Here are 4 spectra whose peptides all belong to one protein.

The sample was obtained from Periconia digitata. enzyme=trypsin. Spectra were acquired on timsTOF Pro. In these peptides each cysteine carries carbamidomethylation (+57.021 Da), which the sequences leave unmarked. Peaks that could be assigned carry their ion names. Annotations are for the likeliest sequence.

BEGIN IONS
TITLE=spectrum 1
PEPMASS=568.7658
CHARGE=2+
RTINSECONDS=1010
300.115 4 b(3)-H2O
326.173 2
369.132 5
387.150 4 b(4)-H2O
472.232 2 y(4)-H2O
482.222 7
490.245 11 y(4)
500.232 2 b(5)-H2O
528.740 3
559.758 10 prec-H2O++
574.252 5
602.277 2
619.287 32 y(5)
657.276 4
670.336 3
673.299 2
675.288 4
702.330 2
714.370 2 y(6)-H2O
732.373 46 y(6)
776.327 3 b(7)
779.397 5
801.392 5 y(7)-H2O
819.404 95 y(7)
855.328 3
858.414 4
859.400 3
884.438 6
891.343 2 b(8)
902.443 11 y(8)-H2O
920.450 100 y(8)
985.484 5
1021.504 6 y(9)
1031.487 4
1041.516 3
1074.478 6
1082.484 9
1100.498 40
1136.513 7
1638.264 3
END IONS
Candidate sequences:
1. DTTSLEEDVK [confident, 99%]

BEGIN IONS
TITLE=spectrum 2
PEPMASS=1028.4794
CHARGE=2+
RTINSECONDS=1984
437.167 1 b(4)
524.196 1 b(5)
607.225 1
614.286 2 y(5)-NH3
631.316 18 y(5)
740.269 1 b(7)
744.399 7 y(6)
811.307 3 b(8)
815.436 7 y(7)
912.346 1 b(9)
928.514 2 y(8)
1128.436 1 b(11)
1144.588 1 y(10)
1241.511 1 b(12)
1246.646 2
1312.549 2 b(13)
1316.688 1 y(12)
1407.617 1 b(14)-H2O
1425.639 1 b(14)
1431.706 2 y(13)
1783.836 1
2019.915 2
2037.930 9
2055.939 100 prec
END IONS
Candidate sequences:
1. TGDYSTDATDTLALPNSWK [confident, 99%]

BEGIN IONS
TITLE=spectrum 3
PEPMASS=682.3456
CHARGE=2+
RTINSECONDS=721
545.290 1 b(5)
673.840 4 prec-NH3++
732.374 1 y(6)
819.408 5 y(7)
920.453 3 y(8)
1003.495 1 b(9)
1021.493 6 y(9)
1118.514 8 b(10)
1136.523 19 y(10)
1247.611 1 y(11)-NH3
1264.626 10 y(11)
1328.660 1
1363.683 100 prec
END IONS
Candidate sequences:
1. VKDTTSLEEDVK [confident, 99%]

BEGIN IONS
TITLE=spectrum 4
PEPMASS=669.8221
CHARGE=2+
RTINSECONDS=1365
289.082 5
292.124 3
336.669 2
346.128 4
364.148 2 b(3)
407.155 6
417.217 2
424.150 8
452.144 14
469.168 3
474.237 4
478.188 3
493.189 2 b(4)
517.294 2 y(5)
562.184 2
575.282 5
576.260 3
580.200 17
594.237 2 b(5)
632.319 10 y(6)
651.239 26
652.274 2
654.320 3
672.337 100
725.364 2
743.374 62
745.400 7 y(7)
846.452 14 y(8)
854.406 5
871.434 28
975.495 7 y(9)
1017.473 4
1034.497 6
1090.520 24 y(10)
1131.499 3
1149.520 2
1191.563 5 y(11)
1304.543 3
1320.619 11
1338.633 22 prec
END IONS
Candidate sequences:
1. FTDETIDEVAAK [confident, 99%]

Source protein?
MFS general substrate transporter (PDIGIT_LOCUS13770, A0A9W4USD2).

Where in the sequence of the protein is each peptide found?
TGDYSTDATDTLALPNSWK (16-34), VKDTTSLEEDVK (468-479), DTTSLEEDVK (470-479), FTDETIDEVAAK (480-491).

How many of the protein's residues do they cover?
Sequence coverage is 9% (43 of 505 residues).